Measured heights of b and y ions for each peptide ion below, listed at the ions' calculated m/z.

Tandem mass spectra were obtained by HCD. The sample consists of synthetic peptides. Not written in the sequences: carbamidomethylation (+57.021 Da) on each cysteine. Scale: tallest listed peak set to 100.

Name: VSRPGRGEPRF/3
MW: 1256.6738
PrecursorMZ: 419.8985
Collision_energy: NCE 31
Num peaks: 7
166.09 1 y_1
327.20 2 b_6²⁺
343.21 1 b_3
419.24 11 y_3
420.23 100 b_8²⁺
458.24 6 y_8²⁺
605.30 1 y_5

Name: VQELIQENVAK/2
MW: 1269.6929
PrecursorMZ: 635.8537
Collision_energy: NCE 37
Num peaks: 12
147.11 17 y_1
218.15 27 y_2
228.13 100 b_2
317.22 13 y_3
357.18 59 b_3
431.26 37 y_4
470.26 7 b_4
560.30 36 y_5
688.36 50 y_6
801.45 36 y_7
914.53 28 y_8
1043.57 36 y_9

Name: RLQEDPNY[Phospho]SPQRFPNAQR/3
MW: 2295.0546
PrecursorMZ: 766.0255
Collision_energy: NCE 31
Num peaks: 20
175.12 10 y_1
270.19 1 b_2
444.74 4 y_7²⁺
527.29 5 b_4
557.30 7 y_9²⁺
585.31 8 y_5
600.82 4 y_10²⁺
642.32 60 b_5
732.38 6 y_6
739.37 57 b_6
782.85 7 b_12²⁺
827.88 100 y_13²⁺
853.42 4 b_7
856.38 5 b_13²⁺
885.39 5 y_14²⁺
961.93 4 b_15²⁺
997.45 1 b_16²⁺
1061.48 9 b_17²⁺
1070.48 6 y_17²⁺
1183.48 2 b_9

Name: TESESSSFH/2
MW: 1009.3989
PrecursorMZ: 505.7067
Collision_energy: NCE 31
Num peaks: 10
156.08 100 y_1
231.10 58 b_2
303.15 15 y_2
318.13 6 b_3
390.18 10 y_3
477.21 11 y_4
564.24 30 y_5
693.28 11 y_6
780.32 85 y_7
909.36 4 y_8

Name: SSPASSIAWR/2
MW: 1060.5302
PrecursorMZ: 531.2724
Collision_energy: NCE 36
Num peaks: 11
175.07 8 b_2
175.12 13 y_1
343.16 5 b_4
361.20 6 y_2
432.24 15 y_3
444.24 24 y_8²⁺
545.32 12 y_4
632.35 23 y_5
719.38 100 y_6
790.42 72 y_7
887.47 34 y_8

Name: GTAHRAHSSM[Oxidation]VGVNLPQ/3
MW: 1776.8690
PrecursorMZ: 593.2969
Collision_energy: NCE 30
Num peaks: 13
147.08 15 y_1
244.13 100 y_2
357.21 3 y_3
523.27 1 b_5
526.74 6 b_10²⁺
576.27 8 b_11²⁺
594.31 1 b_6
604.78 15 b_12²⁺
654.32 15 b_13²⁺
711.34 66 b_14²⁺
731.37 4 b_7
767.88 30 b_15²⁺
818.40 1 b_8

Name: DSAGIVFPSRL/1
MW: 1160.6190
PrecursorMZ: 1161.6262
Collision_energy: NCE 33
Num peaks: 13
288.20 3 y_2
331.12 21 b_4
444.21 25 b_5
472.29 15 y_4
543.28 15 b_6
619.36 9 y_5
690.35 5 b_7
718.42 3 y_6
831.51 2 y_7
888.53 3 y_8
959.57 3 y_9
1030.53 10 b_10
1046.60 100 y_10

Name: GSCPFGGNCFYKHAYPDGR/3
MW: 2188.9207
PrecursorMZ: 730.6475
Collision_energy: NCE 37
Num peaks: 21
145.06 3 b_2
175.12 10 y_1
232.14 100 y_2
305.09 6 b_3
347.17 4 y_3
408.19 5 y_7²⁺
444.22 42 y_4
607.28 31 y_5
627.31 2 y_10²⁺
678.32 46 y_6
707.32 5 y_11²⁺
764.34 4 y_12²⁺
792.85 6 y_13²⁺
815.38 57 y_7
821.36 27 y_14²⁺
894.90 17 y_15²⁺
943.47 32 y_8
1106.54 16 y_9
1253.61 9 y_10
1413.64 4 y_11
1641.72 3 y_14

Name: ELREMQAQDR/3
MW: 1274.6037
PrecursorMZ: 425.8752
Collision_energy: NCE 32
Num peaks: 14
175.12 56 y_1
209.61 1 y_3²⁺
245.12 2 y_4²⁺
290.15 27 y_2
399.24 7 b_3
418.20 55 y_3
489.24 100 y_4
517.25 18 y_8²⁺
528.28 12 b_4
573.79 8 y_9²⁺
617.30 15 y_5
659.32 23 b_5
787.38 9 b_6
858.41 1 b_7